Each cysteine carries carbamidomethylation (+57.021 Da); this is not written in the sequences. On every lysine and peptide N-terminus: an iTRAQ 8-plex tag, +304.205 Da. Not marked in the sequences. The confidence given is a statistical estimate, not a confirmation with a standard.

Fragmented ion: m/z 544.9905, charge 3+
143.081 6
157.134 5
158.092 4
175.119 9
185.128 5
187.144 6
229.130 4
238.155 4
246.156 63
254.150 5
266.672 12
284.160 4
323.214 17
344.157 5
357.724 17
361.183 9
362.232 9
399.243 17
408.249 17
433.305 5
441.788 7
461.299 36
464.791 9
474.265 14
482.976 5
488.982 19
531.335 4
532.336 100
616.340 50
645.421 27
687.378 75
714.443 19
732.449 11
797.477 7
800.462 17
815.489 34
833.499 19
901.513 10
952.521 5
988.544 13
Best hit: GVAISTLAAALDAR
Match confidence: 0.99
Modifications: only the fixed ones; Calculated monoisotopic mass: 1631.9513 Da; Precursor mass error: -1.0 ppm; Intensity explained: 78%; Bonds covered: 12 of 13; Protein match: phosphogluconate dehydrogenase (NADP(+)-dependent, decarboxylating) (PTTT1_LOCUS6543, A0A8J9RZK2); Protein's organism: Phaeodactylum tricornutum; Stretches of unproven order: none
Assignments: 143.081 AA internal, 157.134 AI-CO internal, 158.092 y1-NH3, 175.119 y1, 185.128 AI internal, 229.130 y2-NH3, 246.156 y2, 344.157 y3-NH3, 361.183 y3, 362.232 b1, 433.305 a2, 461.299 b2, 474.265 y4, 532.336 b3, 616.340 y6, 645.421 b4, 687.378 y7, 714.443 b5-H2O, 732.449 b5, 800.462 y8, 815.489 b6-H2O, 833.499 b6, 901.513 y9, 988.544 y10

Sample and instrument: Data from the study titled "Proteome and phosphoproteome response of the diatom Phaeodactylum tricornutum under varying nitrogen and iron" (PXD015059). The sample material stems from Phaeodactylum tricornutum. Conditions of this sample: material: cells. Proteins were proteolysed with trypsin. These spectra were measured on LTQ Orbitrap Velos.